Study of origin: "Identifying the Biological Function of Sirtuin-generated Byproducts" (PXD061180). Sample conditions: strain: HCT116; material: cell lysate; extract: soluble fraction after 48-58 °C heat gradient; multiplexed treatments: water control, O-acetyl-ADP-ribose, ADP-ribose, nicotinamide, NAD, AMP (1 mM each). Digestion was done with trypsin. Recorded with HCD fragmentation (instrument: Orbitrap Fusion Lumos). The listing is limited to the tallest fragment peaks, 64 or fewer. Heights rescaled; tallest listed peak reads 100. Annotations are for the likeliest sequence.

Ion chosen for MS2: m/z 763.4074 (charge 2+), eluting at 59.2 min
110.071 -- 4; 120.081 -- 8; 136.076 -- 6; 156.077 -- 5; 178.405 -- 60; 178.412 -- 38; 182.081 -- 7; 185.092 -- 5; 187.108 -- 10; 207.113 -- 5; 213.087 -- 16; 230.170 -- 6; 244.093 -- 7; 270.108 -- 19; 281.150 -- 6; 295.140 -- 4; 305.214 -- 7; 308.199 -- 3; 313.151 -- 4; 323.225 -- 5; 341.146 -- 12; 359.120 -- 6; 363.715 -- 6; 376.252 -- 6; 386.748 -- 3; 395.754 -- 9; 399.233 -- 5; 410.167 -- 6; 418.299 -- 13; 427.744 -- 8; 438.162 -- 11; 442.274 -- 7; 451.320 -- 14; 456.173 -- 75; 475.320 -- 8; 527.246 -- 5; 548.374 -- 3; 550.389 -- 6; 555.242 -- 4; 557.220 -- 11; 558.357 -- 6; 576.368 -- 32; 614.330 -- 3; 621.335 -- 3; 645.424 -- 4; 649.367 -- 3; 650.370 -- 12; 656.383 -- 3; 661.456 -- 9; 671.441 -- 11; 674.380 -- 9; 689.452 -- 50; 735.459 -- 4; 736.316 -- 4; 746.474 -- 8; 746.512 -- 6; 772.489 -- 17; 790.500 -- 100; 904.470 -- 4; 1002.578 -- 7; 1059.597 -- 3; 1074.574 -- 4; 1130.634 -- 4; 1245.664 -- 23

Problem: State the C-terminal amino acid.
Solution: The residue is tyrosine (Y).

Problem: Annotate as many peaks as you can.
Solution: 136.076 is imm Y; 182.081 is y1; 244.093 is internal-DGA; 270.108 is internal-PDG; 281.150 is y2; 305.214 is tag ion; 341.146 is internal-PDGA; 359.120 is internal-DGAD; 418.299 is b1; 456.173 is internal-PDGAD; 475.320 is b2; 548.374 is a3; 555.242 is internal-PDGADV; 558.357 is b3-H2O; 576.368 is b3; 661.456 is a4; 671.441 is b4-H2O; 689.452 is b4; 736.316 is y7; 772.489 is b5-H2O; 790.500 is b5; 1002.578 is b7; 1059.597 is b8; 1130.634 is b9; 1245.664 is b10

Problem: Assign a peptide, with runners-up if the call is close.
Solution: [TMTpro]-LGTITPDGADVY (secure, 99%)

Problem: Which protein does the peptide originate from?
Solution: Ubiquitin carboxyl-terminal hydrolase 5 (USP5, P45974), residues 248 to 259 (not unique: other genes encoding it, 1).

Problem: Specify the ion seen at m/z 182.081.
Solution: The peak at m/z 182.081 is assigned to y1, which represents the last residue (Y), charge 1+.